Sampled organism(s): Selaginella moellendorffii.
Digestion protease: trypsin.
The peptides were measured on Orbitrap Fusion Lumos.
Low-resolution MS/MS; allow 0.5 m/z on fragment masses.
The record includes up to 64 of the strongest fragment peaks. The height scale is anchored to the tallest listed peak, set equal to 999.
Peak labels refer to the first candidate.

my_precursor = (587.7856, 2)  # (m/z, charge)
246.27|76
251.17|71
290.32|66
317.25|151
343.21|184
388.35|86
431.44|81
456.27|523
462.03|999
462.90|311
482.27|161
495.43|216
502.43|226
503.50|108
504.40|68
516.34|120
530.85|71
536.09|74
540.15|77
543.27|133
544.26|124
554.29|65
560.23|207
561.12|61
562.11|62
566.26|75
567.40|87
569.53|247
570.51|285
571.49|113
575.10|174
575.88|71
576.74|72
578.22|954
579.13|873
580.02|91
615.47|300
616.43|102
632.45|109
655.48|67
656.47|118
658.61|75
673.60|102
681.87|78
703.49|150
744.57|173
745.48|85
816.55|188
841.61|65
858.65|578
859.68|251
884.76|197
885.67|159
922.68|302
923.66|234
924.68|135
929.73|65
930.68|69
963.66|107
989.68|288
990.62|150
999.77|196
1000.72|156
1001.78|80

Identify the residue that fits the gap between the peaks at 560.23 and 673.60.
The gap equals 113.37 and corresponds to leucine or isoleucine (L/I), which has a residue mass of 113.08.

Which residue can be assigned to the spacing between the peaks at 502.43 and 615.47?
gap=113.04; residue=leucine or isoleucine (L/I); residue mass=113.08

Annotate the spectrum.
y2 = 246.27, b3 = 317.25, y4 = 388.35, b4 = 431.44, y9++ = 495.43, y5 = 502.43, y10++ = 530.85, b5-NH3 = 543.27, b5 = 560.23, b5 iso1 = 561.12, y6 = 615.47, y6 iso1 = 616.43, b6-H2O = 655.48, b6-NH3 = 656.47, b6 = 673.60, y7 = 744.57, y7 iso1 = 745.48, y8 = 858.65, y8 iso1 = 859.68, b9 = 929.73, y9 = 989.68, y9 iso1 = 990.62

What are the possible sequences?
NAMNEINAAAR
P(correct): 0.99

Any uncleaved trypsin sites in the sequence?
No site was missed.

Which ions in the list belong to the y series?
y2, y4, y5, y6, y7, y8, y9 and y10.

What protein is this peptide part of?
Band 7 domain-containing protein (SELMODRAFT_140325, D8QTH7), residues 159 to 169.